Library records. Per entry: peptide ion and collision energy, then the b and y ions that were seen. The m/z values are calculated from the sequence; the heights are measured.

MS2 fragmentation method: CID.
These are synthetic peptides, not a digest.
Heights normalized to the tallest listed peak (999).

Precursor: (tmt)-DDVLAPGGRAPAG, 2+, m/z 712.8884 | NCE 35
244.13	40	y3
315.17	20	y4
345.20	240	b1
460.22	999	b2
471.27	20	y5
528.29	30	y6
555.81	380	b9(2+)
559.29	380	b3
585.31	50	y7
591.33	140	b10(2+)
639.85	30	b11(2+)
672.38	579	b4
675.37	100	b12(2+)
682.36	889	y8
743.41	779	b5
753.40	400	y9
840.47	20	b6
866.48	380	y10
897.49	30	b7
954.51	40	b8
965.55	709	y11
1080.58	250	y12
1110.61	20	b9
1181.65	10	b10

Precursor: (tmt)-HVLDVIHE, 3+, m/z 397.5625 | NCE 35
148.06	60	y1
184.12	30	b1(2+)
233.65	220	b2(2+)
249.14	40	y4(2+)
285.12	180	y2
290.19	340	b3(2+)
306.65	30	y5(2+)
347.71	579	b4(2+)
363.20	140	y6(2+)
367.23	719	b1
412.73	60	y7(2+)
453.78	80	b6(2+)
466.30	849	b2
497.27	220	y4
522.31	230	b7(2+)
579.38	30	b3
612.30	999	y5
694.41	60	b4
725.38	240	y6
793.48	70	b5
824.45	10	y7
906.56	60	b6

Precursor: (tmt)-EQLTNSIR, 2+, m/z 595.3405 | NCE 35
175.12	240	y1
288.20	110	y2
352.21	20	y6(2+)
359.21	649	b1
375.24	110	y3
487.27	659	b2
489.28	120	y4
590.33	220	y5
600.36	410	b3
701.40	579	b4
703.41	390	y6
815.45	539	b5
831.47	959	y7
902.48	999	b6
1015.56	659	b7

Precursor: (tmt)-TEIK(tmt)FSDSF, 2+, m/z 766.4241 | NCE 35
331.22	20	b1
460.26	50	b2
465.80	50	b4(2+)
539.34	50	b5(2+)
573.34	30	b3
582.86	30	b6(2+)
601.32	30	y8(2+)
640.37	999	b7(2+)
683.88	90	b8(2+)
959.50	30	y6
1072.59	40	y7
1201.63	20	y8

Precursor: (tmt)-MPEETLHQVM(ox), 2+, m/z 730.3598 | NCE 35
265.12	10	y2
361.21	60	b1
393.18	30	y3
530.24	80	y4
534.27	200	b7(2+)
587.31	30	b3
598.30	999	b8(2+)
643.32	20	y5
647.84	559	b9(2+)
716.35	40	b4
744.37	10	y6
817.40	60	b5
873.41	10	y7
930.48	240	b6
1067.54	180	b7
1099.51	80	y9
1195.60	40	b8

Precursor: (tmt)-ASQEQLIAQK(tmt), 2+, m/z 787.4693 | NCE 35
301.21	180	b1
376.28	390	y1
388.24	100	b2
401.27	10	y5(2+)
504.33	330	y2
516.30	360	b3
575.37	999	y3
645.34	420	b4
688.46	549	y4
773.40	500	b5
801.54	290	y5
886.48	909	b6
929.60	440	y6
999.57	959	b7
1058.64	370	y7
1070.60	500	b8
1186.70	130	y8
1198.66	320	b9
1273.73	300	y9

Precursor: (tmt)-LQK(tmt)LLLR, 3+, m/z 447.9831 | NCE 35
175.12	260	y1
288.20	10	y2
343.25	60	b1
401.29	50	y3
414.79	310	b3(2+)
436.32	60	y5(2+)
471.31	460	b2
500.35	130	y6(2+)
514.37	180	y4
527.87	999	b5(2+)
584.42	819	b6(2+)

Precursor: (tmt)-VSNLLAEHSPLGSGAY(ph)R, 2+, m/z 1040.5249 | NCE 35
329.24	20	b1
416.27	20	b2
489.19	20	y3
530.31	60	b3
546.21	30	y4
547.31	20	b8(2+)
562.75	10	y10(2+)
627.27	10	y11(2+)
633.24	40	y5
643.40	70	b4
690.26	60	y6
695.90	20	b11(2+)
719.33	10	y13(2+)
724.41	10	b12(2+)
756.48	130	b5
767.92	10	b13(2+)
775.87	20	y14(2+)
796.44	30	b14(2+)
803.34	60	y7
827.52	120	b6
831.95	20	b15(2+)
832.89	20	y15(2+)
876.41	50	y16(2+)
900.40	130	y8
953.47	50	b16(2+)
956.56	170	b7
987.43	999	y9
1093.62	90	b8
1124.49	60	y10
1180.65	130	b9
1253.53	30	y11
1277.71	30	b10
1324.57	50	y12
1390.79	40	b11
1437.65	30	y13
1447.81	20	b12
1534.84	10	b13
1550.74	10	y14
1664.78	10	y15
1751.81	10	y16
1905.93	20	b16

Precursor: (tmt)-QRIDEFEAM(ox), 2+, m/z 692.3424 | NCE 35
237.09	60	y2
358.23	40	b1
366.13	20	y3
371.72	410	b4(2+)
436.25	140	b5(2+)
509.78	100	b6(2+)
513.20	40	y4
514.33	40	b2
574.30	999	b7(2+)
609.82	939	b8(2+)
627.41	80	b3
642.24	110	y5
742.44	509	b4
870.35	20	y7
871.48	90	b5
1018.55	90	b6
1026.46	20	y8
1147.59	180	b7
1218.63	140	b8

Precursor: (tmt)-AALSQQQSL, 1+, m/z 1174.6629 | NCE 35
372.24	170	b2
485.33	360	b3
572.36	250	b4
690.34	10	y6
700.42	430	b5
803.43	20	y7
828.48	739	b6
874.46	50	y8
956.54	999	b7
1043.57	649	b8

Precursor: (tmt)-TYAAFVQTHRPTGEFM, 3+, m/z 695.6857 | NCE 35
297.13	70	y2
331.22	12	b1
483.19	12	y4
487.73	70	y8(2+)
494.28	23	b2
538.25	58	y9(2+)
565.32	93	b3
584.24	58	y5
602.28	70	y10(2+)
624.83	81	b9(2+)
636.36	767	b4
651.82	128	y11(2+)
681.29	279	y6
702.88	244	b10(2+)
725.35	35	y12(2+)
751.41	23	b11(2+)
760.87	23	y13(2+)
783.42	569	b5
801.93	46	b12(2+)
830.44	93	b13(2+)
837.39	232	y7
877.92	23	y15(2+)
882.49	279	b6
894.97	999	b14(2+)
968.50	337	b15(2+)
974.45	209	y8
1010.55	105	b7
1075.50	209	y9
1111.60	70	b8
1203.56	105	y10
1302.63	12	y11

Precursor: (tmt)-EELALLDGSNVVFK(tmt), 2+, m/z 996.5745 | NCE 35
359.21	90	b1
376.28	160	y1
488.26	320	b2
523.34	390	y2
601.34	340	b3
622.41	250	y3
672.38	649	b4
721.48	80	y4
785.46	659	b5
835.52	110	y5
898.54	410	b6
922.56	90	y6
979.58	939	y7
1013.57	999	b7
1070.59	70	b8
1094.60	500	y8
1157.63	60	b9
1207.69	450	y9
1271.67	100	b10
1320.77	280	y10
1370.74	190	b11
1391.81	210	y11
1469.80	220	b12
1504.89	120	y12
1616.87	120	b13
1633.94	70	y13

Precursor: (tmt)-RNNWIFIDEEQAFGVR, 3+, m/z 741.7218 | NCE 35
307.68	70	b3(2+)
331.21	50	y3
386.27	150	b1
400.72	170	b4(2+)
457.26	270	b5(2+)
478.28	80	y4
500.31	20	b2
530.80	460	b6(2+)
549.31	110	y5
582.29	10	y10(2+)
587.34	210	b7(2+)
614.36	80	b3
644.85	999	b8(2+)
655.82	10	y11(2+)
677.37	160	y6
709.37	290	b9(2+)
712.36	20	y12(2+)
773.90	180	b10(2+)
800.44	70	b4
806.42	160	y7
837.93	170	b11(2+)
873.44	160	b12(2+)
913.52	100	b5
919.45	20	y15(2+)
935.46	340	y8
946.98	30	b13(2+)
975.49	110	b14(2+)
1025.02	170	b15(2+)
1050.49	280	y9
1060.59	70	b6
1163.57	90	y10
1173.67	20	b7
1288.70	10	b8
1310.64	100	y11
1423.72	10	y12

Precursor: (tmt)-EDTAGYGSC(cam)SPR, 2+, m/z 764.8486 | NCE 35
272.17	40	y2
359.21	220	b1
474.24	859	b2
519.23	30	y4
575.29	160	b3
606.27	50	y5
646.32	200	b4
663.29	170	y6
703.35	240	b5
826.35	80	y7
866.41	240	b6
883.37	290	y8
923.43	120	b7
954.41	230	y9
1010.46	110	b8
1055.46	999	y10
1170.49	320	b9
1257.53	170	b10
1354.58	60	b11